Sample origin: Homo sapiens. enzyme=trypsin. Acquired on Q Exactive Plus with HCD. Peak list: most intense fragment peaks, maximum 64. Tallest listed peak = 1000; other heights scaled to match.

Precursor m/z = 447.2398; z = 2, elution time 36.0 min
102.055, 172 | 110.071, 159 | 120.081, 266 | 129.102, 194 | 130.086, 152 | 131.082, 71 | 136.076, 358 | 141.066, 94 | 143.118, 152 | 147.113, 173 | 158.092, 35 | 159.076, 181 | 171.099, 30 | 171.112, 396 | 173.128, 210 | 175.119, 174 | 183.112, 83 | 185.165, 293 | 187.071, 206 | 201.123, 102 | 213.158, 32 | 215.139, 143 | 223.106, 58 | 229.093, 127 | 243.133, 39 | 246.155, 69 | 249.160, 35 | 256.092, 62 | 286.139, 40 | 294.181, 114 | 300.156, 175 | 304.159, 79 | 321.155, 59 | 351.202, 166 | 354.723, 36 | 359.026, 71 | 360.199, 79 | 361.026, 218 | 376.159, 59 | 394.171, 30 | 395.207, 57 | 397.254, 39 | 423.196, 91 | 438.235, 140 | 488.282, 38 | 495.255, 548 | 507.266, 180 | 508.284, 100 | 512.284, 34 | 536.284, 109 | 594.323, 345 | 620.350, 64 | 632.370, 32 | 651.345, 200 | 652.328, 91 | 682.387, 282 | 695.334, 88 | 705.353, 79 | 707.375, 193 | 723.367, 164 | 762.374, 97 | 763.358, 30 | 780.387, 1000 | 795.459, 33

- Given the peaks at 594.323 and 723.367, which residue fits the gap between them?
  The residue mass of glutamate (E) is 129.043, which matches the gap of 129.044.

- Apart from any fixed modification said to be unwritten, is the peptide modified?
  No, there is none to report.

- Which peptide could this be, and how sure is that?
  LGEVGSGFK (very high)

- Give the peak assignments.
  102.055 imm. E, 120.081 imm. F, 129.102 y1-H2O, 130.086 y1-NH3, 143.118 a2, 147.113 y1, 159.076 GE-CO internal, 171.112 b2, 187.071 GE internal, 286.139 GEV internal, 294.181 y2, 300.156 b3, 351.202 y3, 438.235 y4, 495.255 y5, 594.323 y6, 705.353 y7-H2O, 723.367 y7, 762.374 y8-H2O, 763.358 y8-NH3, 780.387 y8

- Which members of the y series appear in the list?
  y1, y2, y3, y4, y5, y6, y7 and y8.

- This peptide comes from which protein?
  Very long-chain specific acyl-CoA dehydrogenase, mitochondrial (ACADVL, P49748), residues 323 to 331.

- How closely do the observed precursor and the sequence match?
  The computed m/z is 447.2400; the error is therefore -0.4 ppm.

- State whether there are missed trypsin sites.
  None present.